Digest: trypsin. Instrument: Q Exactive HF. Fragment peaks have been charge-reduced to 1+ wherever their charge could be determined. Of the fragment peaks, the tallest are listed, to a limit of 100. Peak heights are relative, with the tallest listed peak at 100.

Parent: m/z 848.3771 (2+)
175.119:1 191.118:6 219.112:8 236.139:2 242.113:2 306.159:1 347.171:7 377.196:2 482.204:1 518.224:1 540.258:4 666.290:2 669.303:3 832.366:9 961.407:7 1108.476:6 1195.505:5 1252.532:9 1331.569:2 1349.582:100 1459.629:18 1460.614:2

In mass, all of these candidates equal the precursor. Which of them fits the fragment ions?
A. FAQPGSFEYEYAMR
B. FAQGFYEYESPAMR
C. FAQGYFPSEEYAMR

A, i.e. FAQPGSFEYEYAMR. Counting the matched b and y ions gives 13 for A, 6 for B and 8 for C.

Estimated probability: 99%
Annotation: 175.12 y1, 191.12 a2, 219.11 b2, 242.11 int. PGS, 306.16 y2, 347.17 b3, 377.20 y3, 518.22 int. PGSFE, 540.26 y4, 666.29 y11-H2O^2, 669.30 y5, 832.37 y6, 961.41 y7, 1108.48 y8, 1195.51 y9, 1252.53 y10, 1331.57 y11-H2O, 1349.58 y11, 1459.63 y12-H2O, 1460.61 y12-NH3